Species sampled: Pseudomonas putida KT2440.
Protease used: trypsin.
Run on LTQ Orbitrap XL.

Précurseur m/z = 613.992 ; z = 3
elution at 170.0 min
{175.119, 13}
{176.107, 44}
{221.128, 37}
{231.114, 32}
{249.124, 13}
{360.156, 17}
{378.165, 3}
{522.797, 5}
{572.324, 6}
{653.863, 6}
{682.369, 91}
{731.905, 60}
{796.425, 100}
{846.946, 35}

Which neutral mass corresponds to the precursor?
1838.954 Da. Working: subtract the proton mass 1.00728 from the m/z, then multiply by 3.

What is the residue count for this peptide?
Number of residues: 16.

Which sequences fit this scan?
FTEVGYVGRDVESIIR (confident)

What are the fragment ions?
[(175.119, "y(1)"), (221.128, "a(2)"), (231.114, "b(2)-H2O"), (249.124, "b(2)"), (360.156, "b(3)-H2O"), (378.165, "b(3)"), (522.797, "y(9)(2+)"), (572.324, "y(10)(2+)"), (653.863, "y(11)(2+)"), (682.369, "y(12)(2+)"), (731.905, "y(13)(2+)"), (796.425, "y(14)(2+)"), (846.946, "y(15)(2+)")]

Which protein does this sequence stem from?
ATP-dependent protease ATPase subunit HslU (hslU, Q88D27), residues 85 to 100.

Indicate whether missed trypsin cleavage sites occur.
1 skipped, after R9.

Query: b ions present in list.
b2 and b3.

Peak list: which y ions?
y1, y9, y10, y11, y12, y13, y14 and y15.